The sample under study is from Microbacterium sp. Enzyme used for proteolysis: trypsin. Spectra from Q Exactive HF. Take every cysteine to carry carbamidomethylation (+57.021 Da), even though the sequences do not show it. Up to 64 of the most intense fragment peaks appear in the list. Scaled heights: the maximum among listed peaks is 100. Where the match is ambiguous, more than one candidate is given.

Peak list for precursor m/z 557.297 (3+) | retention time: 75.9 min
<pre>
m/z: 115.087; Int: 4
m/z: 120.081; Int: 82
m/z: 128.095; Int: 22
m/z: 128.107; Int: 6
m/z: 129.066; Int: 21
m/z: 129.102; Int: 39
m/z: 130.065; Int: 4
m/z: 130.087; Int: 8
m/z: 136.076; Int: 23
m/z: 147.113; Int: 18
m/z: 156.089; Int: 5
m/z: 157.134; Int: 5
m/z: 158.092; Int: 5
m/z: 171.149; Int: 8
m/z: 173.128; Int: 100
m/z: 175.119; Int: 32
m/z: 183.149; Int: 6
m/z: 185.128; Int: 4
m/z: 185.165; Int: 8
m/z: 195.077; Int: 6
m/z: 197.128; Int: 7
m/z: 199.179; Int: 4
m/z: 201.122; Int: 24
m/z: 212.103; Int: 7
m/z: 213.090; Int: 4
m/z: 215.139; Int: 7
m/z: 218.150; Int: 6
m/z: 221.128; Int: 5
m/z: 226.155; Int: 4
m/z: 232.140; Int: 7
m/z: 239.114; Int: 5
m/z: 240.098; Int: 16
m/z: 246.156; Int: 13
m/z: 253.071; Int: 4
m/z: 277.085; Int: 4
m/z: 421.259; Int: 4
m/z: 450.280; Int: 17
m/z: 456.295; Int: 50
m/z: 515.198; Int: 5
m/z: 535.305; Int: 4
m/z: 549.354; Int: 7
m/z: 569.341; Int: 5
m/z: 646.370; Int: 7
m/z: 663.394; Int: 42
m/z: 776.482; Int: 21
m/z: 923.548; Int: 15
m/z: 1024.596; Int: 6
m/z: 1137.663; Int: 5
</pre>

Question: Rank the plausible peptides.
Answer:
1. QQEM[+15.9949]LTFLNVFRK [0.99]

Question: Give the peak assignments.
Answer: 120.081 = imm. F, 129.102 = y1-H2O, 130.087 = y1-NH3, 147.113 = y1, 239.114 = b2-H2O, 240.098 = b2-NH3, 450.280 = y3, 515.198 = b4-H2O, 549.354 = y4, 569.341 = y9^2+, 646.370 = y5-NH3, 663.394 = y5, 776.482 = y6, 923.548 = y7, 1024.596 = y8, 1137.663 = y9

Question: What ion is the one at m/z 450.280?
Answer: That's y3 at m/z 450.280, in other words the last 3 residues (FRK), charge 1+.

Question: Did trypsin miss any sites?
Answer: Missed sites: 1, after R12.

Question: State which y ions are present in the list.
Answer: y1, y3, y4, y5, y6, y7, y8 and y9.